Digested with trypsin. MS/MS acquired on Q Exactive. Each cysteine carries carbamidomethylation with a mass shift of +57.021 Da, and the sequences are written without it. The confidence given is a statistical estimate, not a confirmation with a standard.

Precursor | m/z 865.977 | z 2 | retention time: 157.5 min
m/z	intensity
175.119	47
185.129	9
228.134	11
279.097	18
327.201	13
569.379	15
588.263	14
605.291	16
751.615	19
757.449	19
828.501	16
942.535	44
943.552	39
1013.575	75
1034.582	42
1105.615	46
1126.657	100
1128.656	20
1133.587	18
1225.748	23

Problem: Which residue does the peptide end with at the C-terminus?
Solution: Residue: arginine (R).

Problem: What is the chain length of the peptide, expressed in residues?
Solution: 16 residues.

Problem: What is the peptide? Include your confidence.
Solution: YDINVLANASTPIALR (confident, 99%)

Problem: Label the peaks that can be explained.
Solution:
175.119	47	y1
185.129	9	LA internal
228.134	11	IN internal
279.097	18	b2
327.201	13	INV internal
569.379	15	y5
588.263	14	b5-17
605.291	16	b5
751.615	19	?
757.449	19	y7
828.501	16	y8
942.535	44	y9
943.552	39	?
1013.575	75	y10
1034.582	42	?
1105.615	46	?
1126.657	100	y11
1128.656	20	?
1133.587	18	?
1225.748	23	?

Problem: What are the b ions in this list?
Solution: b2 and b5.

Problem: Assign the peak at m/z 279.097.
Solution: At m/z 279.097: b2, corresponding to the first 2 residues (YD), charge 1+.

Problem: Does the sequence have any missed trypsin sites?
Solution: There are none.